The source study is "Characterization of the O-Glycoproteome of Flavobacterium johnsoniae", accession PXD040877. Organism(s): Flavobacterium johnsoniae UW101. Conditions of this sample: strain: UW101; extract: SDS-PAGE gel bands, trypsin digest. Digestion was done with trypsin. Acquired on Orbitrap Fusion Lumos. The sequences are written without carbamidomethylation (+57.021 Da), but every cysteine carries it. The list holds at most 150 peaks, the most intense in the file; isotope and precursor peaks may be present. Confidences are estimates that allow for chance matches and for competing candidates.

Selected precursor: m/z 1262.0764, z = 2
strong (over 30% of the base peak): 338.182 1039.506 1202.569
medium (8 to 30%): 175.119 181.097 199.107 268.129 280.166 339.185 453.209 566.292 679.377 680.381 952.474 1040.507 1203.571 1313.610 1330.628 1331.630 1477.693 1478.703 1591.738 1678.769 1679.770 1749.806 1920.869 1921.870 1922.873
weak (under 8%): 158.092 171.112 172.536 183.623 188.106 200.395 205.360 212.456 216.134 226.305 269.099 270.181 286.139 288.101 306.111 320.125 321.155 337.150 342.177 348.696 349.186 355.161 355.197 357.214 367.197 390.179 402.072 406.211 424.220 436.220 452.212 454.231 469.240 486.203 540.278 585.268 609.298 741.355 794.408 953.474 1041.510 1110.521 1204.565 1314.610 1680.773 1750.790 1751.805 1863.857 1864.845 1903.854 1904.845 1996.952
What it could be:
* MSSPTVGNASNFQYSGTDIIDYR (confidence 99%)
Precursor error: -0.0 ppm
Bonds covered: 17 of 22
Taxon: Flavobacterium johnsoniae
Precursor neutral mass: 2522.138 Da
Stretches of unproven order: M1-S3, P4-V6, G16-T17
Assignments: 175.119 y1 | 338.182 y2 | 453.209 y3 | 566.292 y4 | 679.377 y5 | 794.408 y6 | 952.474 y8 | 1039.506 y9 | 1202.569 y10 | 1330.628 y11 | 1477.693 y12 | 1591.738 y13 | 1678.769 y14 | 1749.806 y15 | 1863.857 y16 | 1920.869 y17 | 306.111 b3 | 158.092 y1-NH3 | 321.155 y2-NH3 | 1313.610 y11-NH3 | 1903.854 y17-NH3 | 288.101 b3-H2O | 486.203 b5-H2O | 585.268 b6-H2O | 171.112 internal-PT-CO | 181.097 internal-PT-H2O | 199.107 internal-PT | 268.129 internal-SPT-H2O | 286.139 internal-SPT | 342.177 internal-VGNA | 355.197 internal-PTVG | 390.179 internal-NFQ | 469.240 internal-PTVGN | 540.278 internal-PTVGNA | 339.185 y2 iso1 | 680.381 y5 iso1 | 953.474 y8 iso1 | 1040.507 y9 iso1 | 1041.510 y9 iso2 | 1203.571 y10 iso1 | 1204.565 y10 iso2 | 1314.610 y11-NH3 iso1 | 1331.630 y11 iso1 | 1478.703 y12 iso1 | 1679.770 y14 iso1 | 1680.773 y14 iso2 | 1864.845 y16 iso1 | 1904.845 y17-NH3 iso1 | 1921.870 y17 iso1 | 1922.873 y17 iso2